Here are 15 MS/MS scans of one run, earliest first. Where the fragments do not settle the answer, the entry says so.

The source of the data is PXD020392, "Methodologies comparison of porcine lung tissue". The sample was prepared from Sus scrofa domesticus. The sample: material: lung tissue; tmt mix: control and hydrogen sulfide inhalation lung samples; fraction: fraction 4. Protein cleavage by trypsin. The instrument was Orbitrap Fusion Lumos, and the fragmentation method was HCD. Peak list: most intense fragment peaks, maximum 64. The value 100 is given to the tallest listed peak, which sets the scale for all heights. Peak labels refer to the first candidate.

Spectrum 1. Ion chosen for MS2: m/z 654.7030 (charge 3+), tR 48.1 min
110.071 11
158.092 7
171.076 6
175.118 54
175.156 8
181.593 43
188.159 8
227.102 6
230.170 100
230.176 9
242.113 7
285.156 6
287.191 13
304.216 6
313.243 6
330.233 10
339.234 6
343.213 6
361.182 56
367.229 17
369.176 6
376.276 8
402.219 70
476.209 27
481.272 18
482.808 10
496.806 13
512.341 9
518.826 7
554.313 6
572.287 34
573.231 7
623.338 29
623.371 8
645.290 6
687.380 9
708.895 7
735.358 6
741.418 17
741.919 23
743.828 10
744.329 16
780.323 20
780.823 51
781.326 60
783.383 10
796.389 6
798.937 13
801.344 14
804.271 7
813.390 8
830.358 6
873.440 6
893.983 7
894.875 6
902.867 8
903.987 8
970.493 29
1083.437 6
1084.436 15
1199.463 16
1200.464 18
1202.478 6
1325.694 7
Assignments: y1 at 175.118 | y7 at 687.380 | y9 at 873.440 | y10 at 970.493 | y13++ at 741.418 | b1 at 367.229 | b2 at 481.272 | b5++ at 496.806 | y1-NH3 at 158.092 | a1 at 339.234 | immonium H at 110.071 | cleaved tag at 230.170 | y13++ isotope at 741.919
Suggested sequence: [TMT6plex]-HNPGK[TMT6plex]PGEGTPIGSR
Match confidence: probable, 90%
Calculated mass: 1961.0849 Da

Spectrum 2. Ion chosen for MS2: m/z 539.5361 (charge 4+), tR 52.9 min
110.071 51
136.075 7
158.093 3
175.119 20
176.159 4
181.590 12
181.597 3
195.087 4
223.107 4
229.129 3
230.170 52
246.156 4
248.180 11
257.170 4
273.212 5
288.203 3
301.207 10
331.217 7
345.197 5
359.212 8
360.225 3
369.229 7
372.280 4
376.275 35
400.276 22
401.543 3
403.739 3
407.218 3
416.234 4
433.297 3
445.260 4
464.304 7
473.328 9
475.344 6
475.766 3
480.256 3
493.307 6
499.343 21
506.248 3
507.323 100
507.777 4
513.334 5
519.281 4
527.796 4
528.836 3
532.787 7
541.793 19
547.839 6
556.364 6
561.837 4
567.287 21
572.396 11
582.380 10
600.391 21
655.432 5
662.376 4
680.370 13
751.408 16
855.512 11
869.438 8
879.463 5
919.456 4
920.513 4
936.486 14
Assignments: y1 at 175.119 | y2 at 246.156 | y4 at 480.256 | y5 at 567.287 | y6 at 680.370 | y7 at 751.408 | y8 at 879.463 | y9 at 936.486 | b1 at 301.207 | b2 at 400.276 | b3 at 499.343 | b4 at 600.391 | b5++ at 369.229 | b9++ at 541.793 | b10+++ at 407.218 | y1-NH3 at 158.093 | y2-NH3 at 229.129 | y9-NH3 at 919.456 | b4-H2O at 582.380 | b5-H2O++ at 360.225 | b6-H2O++ at 403.739 | b8-H2O++ at 475.766 | b9-H2O++ at 532.787 | a1 at 273.212 | a2 at 372.280 | a4 at 572.396 | internal-HG at 195.087 | immonium H at 110.071 | immonium Y at 136.075 | cleaved tag at 230.170
Suggested sequence: [TMT6plex]-AVVTHSSGNHGQALSYAAR
Match confidence: secure, 99%
Calculated mass: 2154.1133 Da

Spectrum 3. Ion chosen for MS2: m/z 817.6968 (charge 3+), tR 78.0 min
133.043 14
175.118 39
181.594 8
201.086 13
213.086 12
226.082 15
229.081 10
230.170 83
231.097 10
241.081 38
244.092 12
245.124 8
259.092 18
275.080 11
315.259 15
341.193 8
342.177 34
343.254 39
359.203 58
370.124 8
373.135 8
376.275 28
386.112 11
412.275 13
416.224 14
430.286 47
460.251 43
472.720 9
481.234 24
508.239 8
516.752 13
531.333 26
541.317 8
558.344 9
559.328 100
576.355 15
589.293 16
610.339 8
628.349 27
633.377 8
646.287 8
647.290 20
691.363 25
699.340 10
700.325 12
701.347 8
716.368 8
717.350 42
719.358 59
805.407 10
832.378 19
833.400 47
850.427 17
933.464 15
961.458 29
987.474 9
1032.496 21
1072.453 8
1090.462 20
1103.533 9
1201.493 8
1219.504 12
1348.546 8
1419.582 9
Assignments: y1 at 175.118 | y3 at 359.203 | y4 at 460.251 | y5 at 589.293 | y6 at 717.350 | y7 at 832.378 | y9 at 1090.462 | y10 at 1219.504 | y11 at 1348.546 | y12 at 1419.582 | b1 at 343.254 | b2 at 430.286 | b3 at 559.328 | b4 at 719.358 | b5 at 833.400 | b6 at 961.458 | b7 at 1032.496 | b8 at 1103.533 | y2-NH3 at 245.124 | y3-H2O at 341.193 | y3-NH3 at 342.177 | y6-H2O at 699.340 | y6-NH3 at 700.325 | y9-H2O at 1072.453 | y10-H2O at 1201.493 | b2-H2O at 412.275 | b3-H2O at 541.317 | b4-H2O at 701.347 | a1 at 315.259 | a3 at 531.333 | a4 at 691.363 | a5 at 805.407 | a6 at 933.464 | internal-AE at 201.086 | internal-ET-H2O at 213.086 | internal-ET at 231.097 | internal-EE-H2O at 241.081 | internal-DQ at 244.092 | internal-EE at 259.092 | internal-C[Carbamidomethyl]N at 275.080 | internal-EDQ at 373.135 | immonium C(cam) at 133.043 | cleaved tag at 230.170
Suggested sequence: [TMT6plex]-LSEC[Carbamidomethyl]NQAAEEEEDQETPSR
Match confidence: secure, 99%
Calculated mass: 2450.0706 Da

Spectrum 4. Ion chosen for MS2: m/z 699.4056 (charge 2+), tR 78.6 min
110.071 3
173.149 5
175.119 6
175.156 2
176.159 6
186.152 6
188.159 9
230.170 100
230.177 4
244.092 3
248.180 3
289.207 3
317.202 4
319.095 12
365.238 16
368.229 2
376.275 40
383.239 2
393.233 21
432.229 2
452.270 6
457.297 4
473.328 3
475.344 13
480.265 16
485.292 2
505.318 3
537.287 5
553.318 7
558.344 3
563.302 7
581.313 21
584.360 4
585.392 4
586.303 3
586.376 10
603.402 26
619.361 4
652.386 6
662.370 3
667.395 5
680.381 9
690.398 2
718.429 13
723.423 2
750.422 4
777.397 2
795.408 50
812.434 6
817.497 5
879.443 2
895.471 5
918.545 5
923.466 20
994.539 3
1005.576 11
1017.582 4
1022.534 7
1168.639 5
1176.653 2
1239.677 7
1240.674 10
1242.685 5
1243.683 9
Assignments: -
Suggested sequence: no reliable match

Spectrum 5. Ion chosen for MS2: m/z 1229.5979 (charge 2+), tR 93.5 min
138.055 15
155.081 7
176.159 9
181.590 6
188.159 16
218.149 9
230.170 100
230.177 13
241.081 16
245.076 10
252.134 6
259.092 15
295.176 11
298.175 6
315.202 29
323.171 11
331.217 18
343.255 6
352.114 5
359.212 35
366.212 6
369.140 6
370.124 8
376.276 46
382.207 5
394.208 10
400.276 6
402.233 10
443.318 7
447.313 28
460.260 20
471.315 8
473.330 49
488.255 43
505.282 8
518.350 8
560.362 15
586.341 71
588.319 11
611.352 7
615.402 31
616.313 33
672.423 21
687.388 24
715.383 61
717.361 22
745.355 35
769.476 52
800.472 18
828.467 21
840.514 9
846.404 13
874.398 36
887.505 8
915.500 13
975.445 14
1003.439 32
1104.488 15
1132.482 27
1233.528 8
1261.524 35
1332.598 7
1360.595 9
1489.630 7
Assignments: y1 at 376.276 | y2 at 447.313 | y3 at 518.350 | y4 at 615.402 | y5 at 672.423 | y6 at 769.476 | y7 at 840.514 | b1 at 359.212 | b2 at 488.255 | b3 at 616.313 | b4 at 745.355 | b5 at 874.398 | b6 at 1003.439 | b7 at 1132.482 | b8 at 1261.524 | b9 at 1360.595 | b10 at 1489.630 | a1 at 331.217 | a2 at 460.260 | a3 at 588.319 | a4 at 717.361 | a5 at 846.404 | a6 at 975.445 | a7 at 1104.488 | a8 at 1233.528 | a9 at 1332.598 | internal-PG at 155.081 | internal-EE-H2O at 241.081 | internal-PGP at 252.134 | internal-EE at 259.092 | internal-APGP at 323.171 | internal-PGPAA at 394.208 | cleaved tag at 230.170
Suggested sequence: [TMT6plex]-EEQEEEEEVEEAPGPAAK[TMT6plex]
Match confidence: secure, 99%
Calculated mass: 2457.1801 Da

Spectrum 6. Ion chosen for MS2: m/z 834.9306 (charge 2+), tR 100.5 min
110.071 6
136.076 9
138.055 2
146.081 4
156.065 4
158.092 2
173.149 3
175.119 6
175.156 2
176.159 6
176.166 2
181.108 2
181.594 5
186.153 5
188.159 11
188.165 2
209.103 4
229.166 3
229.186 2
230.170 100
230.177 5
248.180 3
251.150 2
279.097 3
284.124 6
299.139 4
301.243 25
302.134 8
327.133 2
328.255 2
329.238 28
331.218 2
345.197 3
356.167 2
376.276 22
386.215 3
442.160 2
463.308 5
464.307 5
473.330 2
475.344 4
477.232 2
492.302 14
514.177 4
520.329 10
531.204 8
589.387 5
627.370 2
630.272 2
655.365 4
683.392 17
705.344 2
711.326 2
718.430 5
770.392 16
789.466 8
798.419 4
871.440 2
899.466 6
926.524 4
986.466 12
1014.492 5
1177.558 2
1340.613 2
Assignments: y1 at 376.276 | y2 at 463.308 | y3 at 520.329 | y4 at 683.392 | y5 at 798.419 | y6 at 899.466 | y7 at 1014.492 | y8 at 1177.558 | y9 at 1340.613 | b1 at 329.238 | b2 at 492.302 | b3 at 655.365 | b4 at 770.392 | b5 at 871.440 | b6 at 986.466 | a1 at 301.243 | a2 at 464.307 | a3 at 627.370 | internal-YD at 279.097 | internal-YY-CO at 299.139 | internal-YY at 327.133 | internal-YYD at 442.160 | immonium Y at 136.076 | cleaved tag at 230.170
Suggested sequence: [TMT6plex]-VYYDTDYGSK[TMT6plex]
Match confidence: secure, 99%
Calculated mass: 1667.8448 Da

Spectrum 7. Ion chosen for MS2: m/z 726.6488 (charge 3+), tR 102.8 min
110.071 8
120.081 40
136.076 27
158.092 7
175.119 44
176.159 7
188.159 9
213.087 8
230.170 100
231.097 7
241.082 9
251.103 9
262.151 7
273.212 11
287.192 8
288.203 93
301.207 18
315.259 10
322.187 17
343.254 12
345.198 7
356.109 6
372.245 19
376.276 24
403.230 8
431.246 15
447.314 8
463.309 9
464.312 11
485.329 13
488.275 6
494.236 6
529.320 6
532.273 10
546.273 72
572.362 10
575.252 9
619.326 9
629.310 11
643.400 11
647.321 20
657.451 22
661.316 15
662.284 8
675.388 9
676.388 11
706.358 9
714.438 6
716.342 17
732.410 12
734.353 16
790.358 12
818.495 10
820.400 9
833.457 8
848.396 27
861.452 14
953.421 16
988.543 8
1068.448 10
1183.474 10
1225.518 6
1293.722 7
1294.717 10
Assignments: y1 at 175.119 | y2 at 288.203 | y3 at 403.230 | y4 at 532.273 | y5 at 661.316 | y6 at 790.358 | y7 at 953.421 | y8 at 1068.448 | y9 at 1183.474 | b1 at 287.192 | b3 at 431.246 | b4 at 546.273 | b5 at 647.321 | b6 at 734.353 | b7 at 848.396 | b10 at 1225.518 | y1-NH3 at 158.092 | b5-H2O at 629.310 | b6-H2O at 716.342 | a5 at 619.326 | a6 at 706.358 | a7 at 820.400 | immonium F at 120.081 | immonium Y at 136.076 | cleaved tag at 230.170
Suggested sequence: [TMT6plex]-GSGDTSNFDDYEEEDIR
Match confidence: secure, 99%
Calculated mass: 2176.9236 Da

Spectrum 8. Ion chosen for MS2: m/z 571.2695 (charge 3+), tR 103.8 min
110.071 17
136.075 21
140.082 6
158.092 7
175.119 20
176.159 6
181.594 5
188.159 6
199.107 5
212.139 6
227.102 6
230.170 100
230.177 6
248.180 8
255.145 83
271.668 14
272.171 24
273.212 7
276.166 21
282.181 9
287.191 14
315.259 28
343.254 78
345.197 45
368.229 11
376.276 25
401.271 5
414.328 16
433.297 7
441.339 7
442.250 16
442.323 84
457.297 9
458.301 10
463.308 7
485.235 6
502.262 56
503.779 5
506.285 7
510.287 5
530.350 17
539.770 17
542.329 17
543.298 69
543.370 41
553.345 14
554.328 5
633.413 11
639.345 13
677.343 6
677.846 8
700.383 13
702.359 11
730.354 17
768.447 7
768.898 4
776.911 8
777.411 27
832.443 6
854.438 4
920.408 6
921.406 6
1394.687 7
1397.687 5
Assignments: y1 at 175.119 | y2 at 276.166 | y4 at 502.262 | b1 at 287.191 | b4 at 730.354 | y1-NH3 at 158.092 | y4-NH3 at 485.235 | a3 at 542.329 | a4 at 702.359 | immonium Y at 136.075 | cleaved tag at 230.170
Suggested sequence: [TMT6plex]-GPWC[Carbamidomethyl]YTTDPETR
Match confidence: probable, 90%
Calculated mass: 1710.7875 Da

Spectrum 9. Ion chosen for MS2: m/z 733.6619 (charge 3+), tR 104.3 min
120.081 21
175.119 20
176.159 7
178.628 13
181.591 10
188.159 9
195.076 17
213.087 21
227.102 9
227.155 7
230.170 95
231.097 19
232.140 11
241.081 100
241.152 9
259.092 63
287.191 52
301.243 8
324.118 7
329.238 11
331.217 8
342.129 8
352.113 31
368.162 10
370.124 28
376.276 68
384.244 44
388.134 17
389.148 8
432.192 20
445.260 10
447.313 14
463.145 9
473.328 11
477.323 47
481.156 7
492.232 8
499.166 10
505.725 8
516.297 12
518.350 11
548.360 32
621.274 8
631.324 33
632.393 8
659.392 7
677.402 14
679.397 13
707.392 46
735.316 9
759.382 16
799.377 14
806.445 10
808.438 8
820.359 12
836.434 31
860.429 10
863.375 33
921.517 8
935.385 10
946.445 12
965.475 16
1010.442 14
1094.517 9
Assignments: y1 at 175.119 | y6 at 820.359 | y7 at 935.385 | b1 at 331.217 | b2 at 445.260 | b3 at 516.297 | b4 at 631.324 | b5 at 759.382 | b6 at 860.429 | cleaved tag at 230.170
Suggested sequence: [TMT6plex]-TNADQTMC[Carbamidomethyl]LDINEC[Carbamidomethyl]ER
Match confidence: probable, 90%
Calculated mass: 2197.9605 Da
Apparently also in the isolation window: [TMT6plex]-GPPPEEEEEEEEEEEEEEATK[TMT6plex] [z=4] - y1 at 376.276 | b2 at 384.244 | y2 at 477.323 | y3 at 548.360 | y4 at 677.402 | b5 at 707.392 | y5 at 806.445 | b6 at 836.434 | b7 at 965.475 | b8 at 1094.517

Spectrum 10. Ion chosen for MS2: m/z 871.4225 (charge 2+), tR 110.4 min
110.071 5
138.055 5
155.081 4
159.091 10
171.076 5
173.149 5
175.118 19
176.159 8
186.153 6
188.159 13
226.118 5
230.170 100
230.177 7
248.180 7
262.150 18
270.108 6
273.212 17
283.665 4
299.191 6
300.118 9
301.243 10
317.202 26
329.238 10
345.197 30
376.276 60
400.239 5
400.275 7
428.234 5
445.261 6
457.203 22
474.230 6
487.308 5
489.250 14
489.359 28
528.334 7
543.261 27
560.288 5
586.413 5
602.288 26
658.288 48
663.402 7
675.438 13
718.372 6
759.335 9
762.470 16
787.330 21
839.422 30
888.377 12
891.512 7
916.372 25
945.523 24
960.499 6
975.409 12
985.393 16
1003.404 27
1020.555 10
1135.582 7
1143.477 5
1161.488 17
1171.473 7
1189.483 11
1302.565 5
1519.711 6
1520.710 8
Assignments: y1 at 376.276 | y2 at 489.359 | y3 at 675.438 | y4 at 762.470 | y5 at 891.512 | y6 at 1020.555 | y7 at 1135.582 | b1 at 345.197 | b2-CH4SO at 428.234 | b3-CH4SO at 543.261 | b4-CH4SO at 658.288 | b5-CH4SO at 787.330 | b6-CH4SO at 916.372 | b7-CH4SO at 1003.404 | b8-CH4SO at 1189.483 | b9-CH4SO at 1302.565 | a1 at 317.202 | parent-CH4SO++ at 839.422 | immonium W at 159.091 | cleaved tag at 230.170
Suggested sequence: [TMT6plex]-DM[Oxidation]DDEESWIK[TMT6plex]
Match confidence: secure, 99%
Calculated mass: 1740.8282 Da

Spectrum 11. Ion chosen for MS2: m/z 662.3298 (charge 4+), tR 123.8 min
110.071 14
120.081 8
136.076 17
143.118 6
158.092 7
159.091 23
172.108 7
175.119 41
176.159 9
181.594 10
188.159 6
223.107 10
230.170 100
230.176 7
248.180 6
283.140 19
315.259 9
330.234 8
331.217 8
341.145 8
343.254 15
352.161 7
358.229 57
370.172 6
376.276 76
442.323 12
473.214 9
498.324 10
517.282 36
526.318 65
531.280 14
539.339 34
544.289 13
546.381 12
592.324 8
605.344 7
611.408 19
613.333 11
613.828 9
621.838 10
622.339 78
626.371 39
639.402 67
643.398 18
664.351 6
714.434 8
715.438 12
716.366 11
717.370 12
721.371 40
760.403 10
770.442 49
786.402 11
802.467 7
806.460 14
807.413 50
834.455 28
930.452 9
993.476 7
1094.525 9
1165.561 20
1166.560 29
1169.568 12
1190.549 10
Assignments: y1 at 376.276 | y2 at 539.339 | y3 at 626.371 | y4 at 786.402 | y6 at 930.452 | b1 at 358.229 | b3 at 526.318 | b4 at 639.402 | b5 at 770.442 | a1 at 330.234 | a3 at 498.324 | a4 at 611.408 | internal-PGQ at 283.140 | internal-PGQS at 370.172 | immonium Y at 136.076 | cleaved tag at 230.170
Suggested sequence: [TMT6plex]-QPAIMPGQSYGLEDGSC[Carbamidomethyl]SYK[TMT6plex]
Match confidence: probable, 90%
Calculated mass: 2645.2871 Da
Apparently also in the isolation window: [TMT6plex]-TADFGIWER [z=2] - y1 at 175.119 | b3 at 517.282 | b4 at 664.351 | b5 at 721.371 | y6 at 807.413 | b6 at 834.455 | y8 at 993.476

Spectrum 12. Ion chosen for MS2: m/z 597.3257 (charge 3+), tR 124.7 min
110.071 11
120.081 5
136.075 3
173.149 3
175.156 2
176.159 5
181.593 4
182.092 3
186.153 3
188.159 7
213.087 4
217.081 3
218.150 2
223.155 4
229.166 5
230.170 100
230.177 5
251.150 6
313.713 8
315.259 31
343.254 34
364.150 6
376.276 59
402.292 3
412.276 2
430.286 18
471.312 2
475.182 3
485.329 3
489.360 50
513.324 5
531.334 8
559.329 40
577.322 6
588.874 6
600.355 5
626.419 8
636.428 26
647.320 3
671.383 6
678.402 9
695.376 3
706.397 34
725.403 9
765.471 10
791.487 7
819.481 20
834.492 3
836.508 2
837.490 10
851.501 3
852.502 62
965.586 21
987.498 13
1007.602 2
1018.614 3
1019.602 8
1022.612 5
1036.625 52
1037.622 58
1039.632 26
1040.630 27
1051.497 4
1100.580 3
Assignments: -
Suggested sequence: unidentified

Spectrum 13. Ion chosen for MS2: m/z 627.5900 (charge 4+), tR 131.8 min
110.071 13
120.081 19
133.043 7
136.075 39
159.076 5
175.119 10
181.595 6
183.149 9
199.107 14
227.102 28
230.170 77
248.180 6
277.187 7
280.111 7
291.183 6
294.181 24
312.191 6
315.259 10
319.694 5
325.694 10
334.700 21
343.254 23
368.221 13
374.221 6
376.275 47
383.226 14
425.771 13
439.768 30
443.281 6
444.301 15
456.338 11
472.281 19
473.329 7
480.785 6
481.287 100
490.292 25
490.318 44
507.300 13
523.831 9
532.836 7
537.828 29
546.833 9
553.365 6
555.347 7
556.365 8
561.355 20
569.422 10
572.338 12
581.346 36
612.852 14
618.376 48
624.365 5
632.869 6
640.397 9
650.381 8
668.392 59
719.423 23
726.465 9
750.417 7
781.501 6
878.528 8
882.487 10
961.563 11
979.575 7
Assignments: y1 at 376.275 | y2 at 490.318 | y3 at 561.355 | y4 at 618.376 | y5 at 719.423 | y6 at 882.487 | b1 at 343.254 | b2 at 444.301 | b3++ at 291.183 | b4 at 668.392 | b4++ at 334.700 | b5++ at 383.226 | b6 at 878.528 | b6++ at 439.768 | b7 at 979.575 | b7++ at 490.292 | b8++ at 546.833 | b4-H2O at 650.381 | b4-H2O++ at 325.694 | b5-H2O++ at 374.221 | b7-H2O at 961.563 | b7-H2O++ at 481.287 | b8-H2O++ at 537.828 | a1 at 315.259 | a3 at 553.365 | a4 at 640.397 | internal-TG at 159.076 | internal-PE-CO at 199.107 | internal-PE at 227.102 | internal-PLT-H2O at 294.181 | internal-PLT at 312.191 | immonium H at 110.071 | immonium F at 120.081 | immonium C(cam) at 133.043 | immonium Y at 136.075 | cleaved tag at 230.170
Suggested sequence: [TMT6plex]-ITHSPLTIC[Carbamidomethyl]FPEYTGANK[TMT6plex]
Match confidence: secure, 99%
Calculated mass: 2506.3296 Da

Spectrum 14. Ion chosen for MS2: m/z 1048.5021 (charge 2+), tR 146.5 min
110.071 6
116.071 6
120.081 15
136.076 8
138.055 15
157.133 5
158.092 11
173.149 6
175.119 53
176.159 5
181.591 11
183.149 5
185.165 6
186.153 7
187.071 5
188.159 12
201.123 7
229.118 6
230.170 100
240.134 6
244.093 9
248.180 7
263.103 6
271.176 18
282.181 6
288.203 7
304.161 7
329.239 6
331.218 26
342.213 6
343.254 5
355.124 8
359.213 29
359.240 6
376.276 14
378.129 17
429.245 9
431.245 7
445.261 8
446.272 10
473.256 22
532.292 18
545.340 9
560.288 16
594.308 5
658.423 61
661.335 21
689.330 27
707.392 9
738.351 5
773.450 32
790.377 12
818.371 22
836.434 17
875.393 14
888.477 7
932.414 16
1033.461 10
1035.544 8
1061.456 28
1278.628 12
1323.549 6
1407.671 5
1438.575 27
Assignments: y1 at 175.119 | y2 at 288.203 | y3 at 359.240 | y4 at 446.272 | y5 at 545.340 | y6 at 658.423 | y7 at 773.450 | y8 at 888.477 | y9 at 1035.544 | y12 at 1278.628 | y13 at 1407.671 | b1 at 359.213 | b2 at 473.256 | b3 at 560.288 | b4 at 689.330 | b5 at 818.371 | b6 at 875.393 | b7 at 932.414 | b8 at 1061.456 | b10 at 1323.549 | b11 at 1438.575 | y1-NH3 at 158.092 | y2-NH3 at 271.176 | y3-NH3 at 342.213 | y4-NH3 at 429.245 | a1 at 331.218 | a2 at 445.261 | a3 at 532.292 | a4 at 661.335 | a5 at 790.377 | a8 at 1033.461 | internal-EG at 187.071 | internal-DL-CO at 201.123 | internal-DL at 229.118 | internal-EGG at 244.093 | internal-FD at 263.103 | internal-FDD at 378.129 | immonium F at 120.081 | cleaved tag at 230.170
Suggested sequence: [TMT6plex]-ENSEEGGEFDDLVSALR
Match confidence: secure, 99%
Calculated mass: 2094.9908 Da

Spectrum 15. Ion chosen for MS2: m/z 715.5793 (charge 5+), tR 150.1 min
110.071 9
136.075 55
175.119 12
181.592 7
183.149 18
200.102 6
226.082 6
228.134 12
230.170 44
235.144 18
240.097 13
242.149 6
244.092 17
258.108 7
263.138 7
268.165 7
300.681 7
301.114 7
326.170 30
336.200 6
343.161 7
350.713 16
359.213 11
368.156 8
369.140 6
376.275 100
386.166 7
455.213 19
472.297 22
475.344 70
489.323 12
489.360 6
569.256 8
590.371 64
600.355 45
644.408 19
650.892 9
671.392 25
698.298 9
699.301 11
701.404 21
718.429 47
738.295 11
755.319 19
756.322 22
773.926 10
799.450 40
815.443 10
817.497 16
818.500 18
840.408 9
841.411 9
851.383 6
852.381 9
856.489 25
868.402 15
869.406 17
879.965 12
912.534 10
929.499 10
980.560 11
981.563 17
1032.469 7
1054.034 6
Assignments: y1 at 175.119 | y6 at 644.408 | y8 at 856.489 | y10++ at 650.892 | y12++ at 773.926 | b1 at 359.213 | b2 at 472.297 | b3 at 600.355 | b4 at 671.392 | b5 at 799.450 | b6 at 912.534 | cleaved tag at 230.170
Suggested sequence: [TMT6plex]-ELQAQLQEQQVQVEM[Oxidation]DMSK[TMT6plex]PDLTAALR
Match confidence: favoured, 75%
Could also be: [TMT6plex]-ELQAQLQEQQVQVEMDM[Oxidation]SK[TMT6plex]PDLTAALR, outside chance, 10%
Localization is not certain.